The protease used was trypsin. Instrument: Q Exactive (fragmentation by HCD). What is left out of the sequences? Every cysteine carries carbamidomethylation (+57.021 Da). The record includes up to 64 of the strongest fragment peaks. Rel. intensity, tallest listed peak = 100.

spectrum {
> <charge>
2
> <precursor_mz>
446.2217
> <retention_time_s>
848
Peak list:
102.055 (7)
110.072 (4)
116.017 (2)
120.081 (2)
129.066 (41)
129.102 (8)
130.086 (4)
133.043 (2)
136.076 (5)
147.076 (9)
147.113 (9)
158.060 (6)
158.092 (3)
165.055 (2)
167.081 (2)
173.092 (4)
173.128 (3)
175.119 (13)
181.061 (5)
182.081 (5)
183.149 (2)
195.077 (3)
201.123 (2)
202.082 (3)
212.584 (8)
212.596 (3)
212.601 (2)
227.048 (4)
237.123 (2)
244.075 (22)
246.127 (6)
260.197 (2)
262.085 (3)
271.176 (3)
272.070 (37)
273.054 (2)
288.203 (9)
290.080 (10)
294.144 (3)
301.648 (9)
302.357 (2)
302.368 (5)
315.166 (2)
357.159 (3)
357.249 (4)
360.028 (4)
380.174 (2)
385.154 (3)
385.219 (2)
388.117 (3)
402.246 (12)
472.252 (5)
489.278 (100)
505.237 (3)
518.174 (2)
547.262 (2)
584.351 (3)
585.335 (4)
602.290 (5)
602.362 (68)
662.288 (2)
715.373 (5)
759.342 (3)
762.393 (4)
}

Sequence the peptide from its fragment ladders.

The uncharged mass of the precursor at m/z 446.2217 (2+) is 890.429 Da.

y ions read from the C-terminal end; the starting point is water plus a proton (19.018):
y1 175.119: +156.101 = R
y2 288.203: +113.084 = L/I
y3 402.246: +114.043 = N
y4 489.278: +87.032 = S
y5 602.362: +113.084 = L/I
y6 762.393: +160.031 = C(+57.02)
Final y -> MH+: 129.04 = E

Spectrum assigned to ECISNLR (calc. 890.428 Da). These steps cannot tell L from I.

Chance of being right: 0.99
Identified fragments: 102.055 a1; 133.043 imm. C(cam); 158.092 y1-NH3; 173.128 int IS-CO; 175.119 y1; 201.123 int IS; 202.082 int SN; 262.085 a2; 271.176 y2-NH3; 272.070 b2-H2O; 288.203 y2; 290.080 b2; 315.166 int ISN; 385.154 b3-H2O; 385.219 y3-NH3; 402.246 y3; 472.252 y4-NH3; 489.278 y4; 584.351 y5-H2O; 585.335 y5-NH3; 602.362 y5; 762.393 y6